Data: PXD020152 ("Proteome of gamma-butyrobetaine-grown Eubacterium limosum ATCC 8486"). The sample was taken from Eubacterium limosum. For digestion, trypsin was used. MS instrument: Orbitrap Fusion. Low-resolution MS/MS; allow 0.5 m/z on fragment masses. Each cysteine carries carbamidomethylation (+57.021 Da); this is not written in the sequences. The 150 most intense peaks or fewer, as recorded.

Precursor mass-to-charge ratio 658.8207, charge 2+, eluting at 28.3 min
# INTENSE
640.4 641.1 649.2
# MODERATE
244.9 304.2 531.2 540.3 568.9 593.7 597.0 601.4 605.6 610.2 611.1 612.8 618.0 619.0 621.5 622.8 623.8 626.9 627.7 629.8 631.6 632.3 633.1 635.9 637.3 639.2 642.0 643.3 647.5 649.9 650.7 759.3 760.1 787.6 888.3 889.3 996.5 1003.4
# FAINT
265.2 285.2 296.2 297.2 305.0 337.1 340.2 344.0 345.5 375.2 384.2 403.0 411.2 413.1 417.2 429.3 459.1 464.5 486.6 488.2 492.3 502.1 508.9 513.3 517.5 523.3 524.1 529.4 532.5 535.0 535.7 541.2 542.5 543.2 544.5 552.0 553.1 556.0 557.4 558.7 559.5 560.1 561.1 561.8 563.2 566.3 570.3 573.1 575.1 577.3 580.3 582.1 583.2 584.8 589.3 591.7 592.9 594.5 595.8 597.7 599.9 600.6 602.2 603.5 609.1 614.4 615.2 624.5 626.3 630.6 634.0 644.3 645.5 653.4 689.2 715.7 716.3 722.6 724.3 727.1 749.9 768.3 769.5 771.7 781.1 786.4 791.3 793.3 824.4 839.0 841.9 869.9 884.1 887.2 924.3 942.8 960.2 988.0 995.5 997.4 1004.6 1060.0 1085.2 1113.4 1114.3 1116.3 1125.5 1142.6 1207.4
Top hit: EALDEVENLER
Confidence in the match: high, 99%
Mods: none; Formula: C54H89N15O23; Matched intensity: 19%; Cleavages seen: 7 of 10
Annotation: 296.2 = b3-H2O, 304.2 = y2, 411.2 = b4-H2O, 417.2 = y3, 429.3 = b4, 531.2 = y4, 540.3 = b5-H2O, 639.2 = b6-H2O, 649.9 = parent-H2O 2+, 759.3 = y6, 760.1 = y6 isotope, 768.3 = b7-H2O, 786.4 = b7, 888.3 = y7, 995.5 = b9-H2O, 996.5 = b9-NH3, 997.4 = b9-NH3 isotope, 1003.4 = y8, 1004.6 = y8 isotope, 1125.5 = b10-NH3, 1142.6 = b10